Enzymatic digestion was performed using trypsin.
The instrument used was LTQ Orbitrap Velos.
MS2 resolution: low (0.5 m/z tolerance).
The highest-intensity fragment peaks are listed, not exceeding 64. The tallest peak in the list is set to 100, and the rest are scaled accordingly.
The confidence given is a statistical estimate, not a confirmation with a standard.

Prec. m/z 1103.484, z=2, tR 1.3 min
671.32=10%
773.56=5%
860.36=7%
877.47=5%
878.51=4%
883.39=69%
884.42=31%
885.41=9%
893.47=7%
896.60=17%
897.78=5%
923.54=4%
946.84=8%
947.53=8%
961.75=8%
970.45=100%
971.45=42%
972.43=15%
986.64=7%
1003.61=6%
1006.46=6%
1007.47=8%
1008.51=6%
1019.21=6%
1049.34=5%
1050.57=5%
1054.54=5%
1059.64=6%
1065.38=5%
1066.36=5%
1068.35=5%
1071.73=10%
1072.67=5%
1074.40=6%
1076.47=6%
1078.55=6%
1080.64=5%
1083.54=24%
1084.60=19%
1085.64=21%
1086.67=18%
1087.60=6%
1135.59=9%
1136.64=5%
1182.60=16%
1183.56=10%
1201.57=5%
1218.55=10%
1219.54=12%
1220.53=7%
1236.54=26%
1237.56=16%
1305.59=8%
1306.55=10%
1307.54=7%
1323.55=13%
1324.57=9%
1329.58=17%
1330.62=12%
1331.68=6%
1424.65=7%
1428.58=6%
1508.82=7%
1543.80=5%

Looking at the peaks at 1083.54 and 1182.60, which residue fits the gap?
Observed difference: 99.06. Matching residue: valine (V). Residue mass: 99.07.

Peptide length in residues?
Number of residues: 19.

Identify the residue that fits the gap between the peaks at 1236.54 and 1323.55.
Spacing 87.01 -> serine (S), residue mass 87.03.

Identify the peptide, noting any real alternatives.
SFEGNQDVM[+15.9949]VLSPDSDFFR
Certainty: 99%
Alternative assignments: none

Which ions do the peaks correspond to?
y5	671.32
b8-NH3	860.36
b8	877.47
y7	883.39
y7 M+1	884.42
y15²⁺	893.47
y8	970.45
y8 M+1	971.45
y17²⁺	986.64
b9-H2O	1006.46
b9-NH3	1007.47
b9-NH3 M+1	1008.51
y9	1083.54
y9 M+1	1084.60
y10	1182.60
y10 M+1	1183.56
b11-H2O	1218.55
b11-NH3	1219.54
b11-NH3 M+1	1220.53
b11	1236.54
b11 M+1	1237.56
b12-H2O	1305.59
b12-NH3	1306.55
b12-NH3 M+1	1307.54
b12	1323.55
b12 M+1	1324.57
y11	1329.58
y11 M+1	1330.62
y13	1543.80

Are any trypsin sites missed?
Zero missed sites.

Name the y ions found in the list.
y5, y7, y8, y9, y10, y11, y13, y15 and y17.

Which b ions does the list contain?
b8, b11 and b12.

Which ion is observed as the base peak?
m/z: 970.45 | Ion: y8 | Description: the last 8 residues (SPDSDFFR), charge 1+